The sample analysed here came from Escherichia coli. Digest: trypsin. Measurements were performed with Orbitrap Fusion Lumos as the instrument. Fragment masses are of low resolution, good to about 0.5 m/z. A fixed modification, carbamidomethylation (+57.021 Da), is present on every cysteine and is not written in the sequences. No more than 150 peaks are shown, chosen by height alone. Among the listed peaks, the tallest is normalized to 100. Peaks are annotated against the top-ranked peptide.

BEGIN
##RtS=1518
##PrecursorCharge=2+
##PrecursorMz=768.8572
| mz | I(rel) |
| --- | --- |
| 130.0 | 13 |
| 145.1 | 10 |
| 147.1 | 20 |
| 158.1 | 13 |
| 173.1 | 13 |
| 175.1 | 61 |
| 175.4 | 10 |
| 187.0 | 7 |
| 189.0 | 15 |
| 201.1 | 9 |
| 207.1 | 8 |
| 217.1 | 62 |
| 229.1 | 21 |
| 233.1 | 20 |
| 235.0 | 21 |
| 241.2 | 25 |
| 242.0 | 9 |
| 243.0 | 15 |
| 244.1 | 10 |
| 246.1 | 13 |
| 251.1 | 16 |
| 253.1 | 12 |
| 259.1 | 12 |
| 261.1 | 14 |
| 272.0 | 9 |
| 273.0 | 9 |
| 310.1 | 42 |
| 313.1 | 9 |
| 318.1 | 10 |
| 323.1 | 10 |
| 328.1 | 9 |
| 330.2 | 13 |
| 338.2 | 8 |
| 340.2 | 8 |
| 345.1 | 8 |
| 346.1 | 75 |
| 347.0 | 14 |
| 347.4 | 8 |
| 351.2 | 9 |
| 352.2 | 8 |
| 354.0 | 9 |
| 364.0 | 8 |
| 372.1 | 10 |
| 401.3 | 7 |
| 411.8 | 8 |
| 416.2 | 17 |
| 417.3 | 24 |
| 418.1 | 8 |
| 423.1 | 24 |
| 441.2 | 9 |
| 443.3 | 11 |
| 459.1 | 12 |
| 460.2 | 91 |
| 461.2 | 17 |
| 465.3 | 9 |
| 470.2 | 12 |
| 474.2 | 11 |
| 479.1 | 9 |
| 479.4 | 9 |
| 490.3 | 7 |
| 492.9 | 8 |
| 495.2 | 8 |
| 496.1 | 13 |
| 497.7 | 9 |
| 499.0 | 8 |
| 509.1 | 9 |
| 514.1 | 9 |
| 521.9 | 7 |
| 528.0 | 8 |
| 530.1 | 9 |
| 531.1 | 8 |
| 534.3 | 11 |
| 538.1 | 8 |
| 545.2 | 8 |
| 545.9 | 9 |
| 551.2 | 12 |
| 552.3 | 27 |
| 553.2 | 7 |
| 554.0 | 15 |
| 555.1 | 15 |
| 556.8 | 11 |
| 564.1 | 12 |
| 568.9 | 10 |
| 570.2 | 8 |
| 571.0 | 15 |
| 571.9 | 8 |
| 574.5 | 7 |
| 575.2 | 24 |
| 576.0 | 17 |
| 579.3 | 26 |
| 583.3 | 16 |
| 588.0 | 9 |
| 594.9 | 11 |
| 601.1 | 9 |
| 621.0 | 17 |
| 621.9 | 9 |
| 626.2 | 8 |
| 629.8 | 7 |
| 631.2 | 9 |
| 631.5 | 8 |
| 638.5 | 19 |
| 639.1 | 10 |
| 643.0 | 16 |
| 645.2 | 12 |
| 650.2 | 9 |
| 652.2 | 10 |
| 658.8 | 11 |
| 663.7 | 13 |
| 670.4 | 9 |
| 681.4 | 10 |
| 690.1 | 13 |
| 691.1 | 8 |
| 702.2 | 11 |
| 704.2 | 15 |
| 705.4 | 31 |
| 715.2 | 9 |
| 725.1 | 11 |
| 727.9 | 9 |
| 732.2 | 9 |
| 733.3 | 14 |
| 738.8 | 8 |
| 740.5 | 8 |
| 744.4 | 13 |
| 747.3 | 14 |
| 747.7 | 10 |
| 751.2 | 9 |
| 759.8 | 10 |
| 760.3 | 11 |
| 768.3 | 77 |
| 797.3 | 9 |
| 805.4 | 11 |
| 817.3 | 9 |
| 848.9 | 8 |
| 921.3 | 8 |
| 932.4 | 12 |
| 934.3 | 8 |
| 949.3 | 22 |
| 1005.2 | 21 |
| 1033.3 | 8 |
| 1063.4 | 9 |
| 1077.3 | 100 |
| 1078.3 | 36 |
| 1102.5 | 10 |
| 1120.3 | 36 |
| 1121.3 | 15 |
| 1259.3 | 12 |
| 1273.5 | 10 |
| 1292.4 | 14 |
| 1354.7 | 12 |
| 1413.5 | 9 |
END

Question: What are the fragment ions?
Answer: 175.1 y1 +R, 246.1 y2 +A, 460.2 y4 +LT, 575.2 y5 +D, 704.2 y6 +E, 805.4 y7 +T, 949.3 y9 +GS, 1063.4 y10 +N, 1120.3 y11 +G, 261.1 b2 +ME, 474.2 b4 +RG, 645.2 b6 +NG, 732.2 b7 +S, 1077.3 b10 +TED, 629.8 y12-H2O++, 243.0 b2-H2O, 570.2 b5-H2O, 715.2 b7-NH3, 1273.5 b12-H2O, 934.3 a9, 759.8 prec-H2O++, 461.2 y4 13C, 1078.3 b10 13C, 1121.3 y11 13C

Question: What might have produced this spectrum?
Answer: MERGNGSTEDLTAR, probability 0.99

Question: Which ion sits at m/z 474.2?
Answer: m/z 474.2 = b4; the first 4 residues (MERG), charge 1+.

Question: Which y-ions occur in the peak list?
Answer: y1, y2, y4, y5, y6, y7, y9, y10 and y11.

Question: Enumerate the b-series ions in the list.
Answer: b2, b4, b6, b7 and b10.